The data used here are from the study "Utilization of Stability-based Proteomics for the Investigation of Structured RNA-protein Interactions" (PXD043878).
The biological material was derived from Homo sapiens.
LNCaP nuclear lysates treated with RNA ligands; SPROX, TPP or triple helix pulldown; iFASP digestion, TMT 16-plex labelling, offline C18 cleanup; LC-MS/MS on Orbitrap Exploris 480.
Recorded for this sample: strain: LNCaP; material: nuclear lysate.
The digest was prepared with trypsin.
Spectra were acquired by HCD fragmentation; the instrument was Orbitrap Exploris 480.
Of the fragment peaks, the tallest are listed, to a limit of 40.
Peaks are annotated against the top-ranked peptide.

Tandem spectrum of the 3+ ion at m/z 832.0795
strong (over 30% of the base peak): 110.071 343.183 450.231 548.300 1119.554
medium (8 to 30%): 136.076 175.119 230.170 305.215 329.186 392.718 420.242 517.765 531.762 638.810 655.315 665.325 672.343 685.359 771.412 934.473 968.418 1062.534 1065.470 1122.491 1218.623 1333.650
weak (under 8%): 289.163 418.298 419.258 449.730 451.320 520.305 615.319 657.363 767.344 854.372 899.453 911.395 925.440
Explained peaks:
m/z 110.071: imm(H)
m/z 136.076: imm(Y)
m/z 175.119: y1
m/z 289.163: y2
m/z 305.215: tag ion
m/z 343.183: b3++
m/z 392.718: b4++
m/z 419.258: b1
m/z 450.231: b5++
m/z 520.305: a2
m/z 531.762: b6++
m/z 548.300: b2
m/z 615.319: y5
m/z 638.810: b8++
m/z 655.315: y6-NH3
m/z 657.363: a3
m/z 672.343: y6
m/z 685.359: b3
m/z 771.412: y7
m/z 899.453: b5
m/z 934.473: y8
m/z 1119.554: y11
m/z 1218.623: y12
m/z 1333.650: y13
Possible identities: {"(+304.21)-NEHVDYVDVGGAYVGPTQNR": 0.99}
Modified residues: a TMTpro tag on the N-terminus
Calculated mass: 2493.2209 Da
Protein: Amine oxidase [flavin-containing] A (MAOA, P21397)
Location: 57-76
Protein's organism: Homo sapiens